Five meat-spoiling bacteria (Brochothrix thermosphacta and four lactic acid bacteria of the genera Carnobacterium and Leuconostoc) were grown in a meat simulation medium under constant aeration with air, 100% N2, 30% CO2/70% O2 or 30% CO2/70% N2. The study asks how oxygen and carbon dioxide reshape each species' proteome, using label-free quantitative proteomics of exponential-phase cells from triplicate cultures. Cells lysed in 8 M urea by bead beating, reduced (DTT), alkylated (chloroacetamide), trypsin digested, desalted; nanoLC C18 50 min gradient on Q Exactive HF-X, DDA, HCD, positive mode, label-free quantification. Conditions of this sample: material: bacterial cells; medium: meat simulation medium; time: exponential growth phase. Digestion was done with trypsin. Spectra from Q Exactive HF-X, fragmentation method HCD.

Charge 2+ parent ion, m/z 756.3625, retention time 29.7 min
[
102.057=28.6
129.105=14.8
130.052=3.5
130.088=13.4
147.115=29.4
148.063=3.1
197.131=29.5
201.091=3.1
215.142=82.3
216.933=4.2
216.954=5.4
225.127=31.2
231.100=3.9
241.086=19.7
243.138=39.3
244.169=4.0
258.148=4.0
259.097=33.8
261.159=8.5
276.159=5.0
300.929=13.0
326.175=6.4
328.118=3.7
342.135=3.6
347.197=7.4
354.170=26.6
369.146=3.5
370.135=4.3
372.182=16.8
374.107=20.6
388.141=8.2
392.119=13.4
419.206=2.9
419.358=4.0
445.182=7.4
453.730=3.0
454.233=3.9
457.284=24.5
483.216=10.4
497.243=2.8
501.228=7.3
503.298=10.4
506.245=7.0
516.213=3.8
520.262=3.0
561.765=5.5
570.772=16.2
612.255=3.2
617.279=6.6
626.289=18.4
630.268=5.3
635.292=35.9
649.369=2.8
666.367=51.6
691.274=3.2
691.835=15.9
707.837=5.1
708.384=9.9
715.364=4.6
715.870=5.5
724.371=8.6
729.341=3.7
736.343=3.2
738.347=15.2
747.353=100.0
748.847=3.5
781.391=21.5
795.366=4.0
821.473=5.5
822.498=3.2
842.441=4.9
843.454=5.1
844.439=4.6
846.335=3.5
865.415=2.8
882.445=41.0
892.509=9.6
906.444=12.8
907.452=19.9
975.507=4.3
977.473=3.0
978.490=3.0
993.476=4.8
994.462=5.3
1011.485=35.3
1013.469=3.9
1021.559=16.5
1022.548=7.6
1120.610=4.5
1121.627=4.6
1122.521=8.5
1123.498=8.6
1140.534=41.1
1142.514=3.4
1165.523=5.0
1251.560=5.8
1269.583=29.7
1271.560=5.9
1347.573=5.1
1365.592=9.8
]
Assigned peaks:
147.115,y1
276.159,y2
347.197,y3
503.298,y4
666.367,y5
781.391,y6
882.445,y7
1011.485,y8
506.245,y8^2
1140.534,y9
570.772,y9^2
1269.583,y10
635.292,y10^2
691.835,y11^2
243.138,b2
372.182,b3
501.228,b4
630.268,b5
1165.523,b9
1365.592,b11
129.105,y1-H2O
130.088,y1-NH3
258.148,y2-H2O
865.415,y7-NH3
993.476,y8-H2O
994.462,y8-NH3
497.243,y8-H2O^2
1122.521,y9-H2O
1123.498,y9-NH3
561.765,y9-H2O^2
1251.560,y10-H2O
626.289,y10-H2O^2
225.127,b2-H2O
354.170,b3-H2O
483.216,b4-H2O
612.255,b5-H2O
1347.573,b11-H2O
102.057,a1
215.142,a2
747.353,p-H2O^2
201.091,int. AE
231.100,int. ET
241.086,int. EE-H2O
259.097,int. EE
388.141,int. EEE
520.262,int. YRAE
Candidates, best first:
1) ELEEETDYRAEK: 0.90
Mods: none | Precursor mass error: +21.0 ppm | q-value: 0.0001 | Neutral mass: 1510.710 Da